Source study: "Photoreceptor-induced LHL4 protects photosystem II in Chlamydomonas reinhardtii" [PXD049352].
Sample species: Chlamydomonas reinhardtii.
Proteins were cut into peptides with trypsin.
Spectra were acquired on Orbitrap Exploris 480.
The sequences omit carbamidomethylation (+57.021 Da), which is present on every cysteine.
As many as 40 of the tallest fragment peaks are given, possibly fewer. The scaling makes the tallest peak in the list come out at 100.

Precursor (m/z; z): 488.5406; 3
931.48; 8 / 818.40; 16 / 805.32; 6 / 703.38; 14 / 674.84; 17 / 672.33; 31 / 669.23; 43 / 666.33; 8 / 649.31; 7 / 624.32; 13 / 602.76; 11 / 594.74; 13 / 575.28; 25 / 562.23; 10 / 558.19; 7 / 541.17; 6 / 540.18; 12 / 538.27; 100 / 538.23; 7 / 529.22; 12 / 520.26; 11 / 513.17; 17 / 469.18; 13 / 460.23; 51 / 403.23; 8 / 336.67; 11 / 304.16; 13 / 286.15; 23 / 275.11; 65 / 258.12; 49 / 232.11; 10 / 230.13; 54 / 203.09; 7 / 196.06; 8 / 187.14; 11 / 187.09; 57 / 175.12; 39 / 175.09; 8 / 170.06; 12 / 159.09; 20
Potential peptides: {"AWMAAQDQPHER with an aluminium ion in place of three protons (+23.958 Da); the site is not settled": "fairly high, 90%"}
Protein match: Photosystem II D2 protein (psbD, P06007)
Precursor neutral mass: 1462.600 Da
Fragment annotation: 175.12 is y1, 304.16 is y2, 538.27 is y4, 666.33 is y5, 805.32 is y6, 538.23 is y9++, 258.12 is b2, 286.15 is y2-H2O, 520.26 is y4-H2O, 649.31 is y5-NH3, 529.22 is y9-H2O++, 594.74 is y10-H2O++, 230.13 is a2, 175.09 is int(MA-CO), 203.09 is int(MA), 159.09 is immonium W